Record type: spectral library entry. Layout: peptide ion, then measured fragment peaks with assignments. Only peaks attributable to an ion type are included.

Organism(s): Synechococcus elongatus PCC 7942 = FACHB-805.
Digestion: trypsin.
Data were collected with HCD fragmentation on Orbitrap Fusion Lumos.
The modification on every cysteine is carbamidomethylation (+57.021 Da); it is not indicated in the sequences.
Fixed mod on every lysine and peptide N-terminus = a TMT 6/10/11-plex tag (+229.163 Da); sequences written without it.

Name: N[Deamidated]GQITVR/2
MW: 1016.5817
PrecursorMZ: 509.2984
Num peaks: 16
112.087 24 imm R-NH3
158.092 20 y1-NH3
173.128 9 internal TV-CO
175.119 100 y1
201.123 10 internal TV
230.170 59 intact tag
257.161 13 y2-NH3
345.197 83 b1
358.209 7 y3-NH3
500.293 14 parent-H2O^2
530.277 47 b3
615.367 10 a4
643.361 29 b4
673.399 90 y6
726.398 16 b5-H2O
744.409 29 b5
Assignment confidence: 0.99